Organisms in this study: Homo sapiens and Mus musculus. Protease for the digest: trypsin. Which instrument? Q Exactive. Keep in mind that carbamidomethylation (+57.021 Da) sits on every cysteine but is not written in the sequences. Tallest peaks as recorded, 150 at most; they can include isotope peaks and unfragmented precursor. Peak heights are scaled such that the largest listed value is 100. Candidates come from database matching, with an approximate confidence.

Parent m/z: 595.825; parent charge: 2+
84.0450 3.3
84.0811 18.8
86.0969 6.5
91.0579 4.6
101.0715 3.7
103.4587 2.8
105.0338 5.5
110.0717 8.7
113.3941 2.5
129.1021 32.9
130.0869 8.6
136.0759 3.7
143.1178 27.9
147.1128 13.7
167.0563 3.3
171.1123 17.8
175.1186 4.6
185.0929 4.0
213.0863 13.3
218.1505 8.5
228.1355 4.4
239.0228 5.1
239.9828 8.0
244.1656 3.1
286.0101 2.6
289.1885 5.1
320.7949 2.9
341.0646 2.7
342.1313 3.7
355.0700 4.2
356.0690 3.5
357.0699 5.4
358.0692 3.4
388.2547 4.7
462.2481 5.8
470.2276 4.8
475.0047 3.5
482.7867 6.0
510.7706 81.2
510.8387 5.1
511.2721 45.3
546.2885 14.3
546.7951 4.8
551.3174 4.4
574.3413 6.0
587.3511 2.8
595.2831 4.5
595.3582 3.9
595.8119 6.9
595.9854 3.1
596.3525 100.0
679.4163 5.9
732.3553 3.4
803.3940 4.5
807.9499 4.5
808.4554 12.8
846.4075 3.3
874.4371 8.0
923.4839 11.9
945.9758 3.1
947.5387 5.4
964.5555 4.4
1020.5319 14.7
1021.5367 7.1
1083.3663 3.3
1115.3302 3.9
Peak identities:
| m/z | ion |
|---|---|
| 147.1128 | y1 |
| 218.1505 | y2 |
| 289.1885 | y3 |
| 388.2547 | y4 |
| 551.3174 | y5 |
| 679.4163 | y6 |
| 808.4554 | y7 |
| 923.4839 | y8 |
| 462.2481 | y8²⁺ |
| 1020.5319 | y9 |
| 510.7706 | y9²⁺ |
| 546.2885 | y10²⁺ |
| 171.1123 | b2 |
| 803.3940 | b7 |
| 129.1021 | y1-H2O |
| 130.0869 | y1-NH3 |
| 143.1178 | a2 |
| 185.0929 | PD-CO internal |
| 213.0863 | PD internal |
| 342.1313 | PDE internal |
| 470.2276 | PDEK internal |
| 732.3553 | PDEKYV internal |
| 84.0450 | E-H2O immonium |
| 84.0811 | K-NH3 immonium |
| 136.0759 | Y immonium |
| 511.2721 | y9²⁺ M+1 |
| 546.7951 | y10²⁺ M+1 |
| 1021.5367 | y9 M+1 |
Possible sequences: {"VAPDEKYVAAK": "almost certain"}
PTMs: none
Molecular formula: C54H87N13O17
Calculated mass: 1189.6343 Da
Matched intensity: 59%
Bond coverage: 10 of 10
Order not shown by the fragments: none